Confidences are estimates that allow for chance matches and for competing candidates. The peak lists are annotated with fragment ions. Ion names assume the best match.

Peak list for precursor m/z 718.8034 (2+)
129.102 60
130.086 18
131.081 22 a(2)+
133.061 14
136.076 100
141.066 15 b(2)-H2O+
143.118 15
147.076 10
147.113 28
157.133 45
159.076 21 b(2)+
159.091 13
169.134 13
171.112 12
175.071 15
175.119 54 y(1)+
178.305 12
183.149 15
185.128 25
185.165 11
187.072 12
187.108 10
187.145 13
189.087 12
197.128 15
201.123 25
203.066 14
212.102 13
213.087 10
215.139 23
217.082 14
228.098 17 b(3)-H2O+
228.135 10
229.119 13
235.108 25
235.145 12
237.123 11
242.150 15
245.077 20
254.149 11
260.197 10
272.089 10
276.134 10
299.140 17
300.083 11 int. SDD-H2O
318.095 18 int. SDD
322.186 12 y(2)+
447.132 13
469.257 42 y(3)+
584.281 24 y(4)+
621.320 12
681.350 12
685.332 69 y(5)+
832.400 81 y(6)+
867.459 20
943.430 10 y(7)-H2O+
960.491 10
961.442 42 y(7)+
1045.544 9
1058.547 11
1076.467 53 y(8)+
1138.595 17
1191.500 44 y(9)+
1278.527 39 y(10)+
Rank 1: ASSDDEFTN[Deamidated]FFR [0.99]
Modified residues: deamidation on N9
Chemical formula: C63H85N15O24
Mass error: +2.1 ppm
Intensity explained: 41%
Bonds covered: 10 of 11
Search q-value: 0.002
Precursor neutral mass: 1435.592 Da

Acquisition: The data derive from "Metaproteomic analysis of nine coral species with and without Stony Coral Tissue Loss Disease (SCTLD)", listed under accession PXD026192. Recorded for this sample: organism: Pseudodiploria clivosa; material: coral nubbin (tissue with skeleton). For digestion, trypsin was used. The instrument used was Orbitrap Fusion Lumos.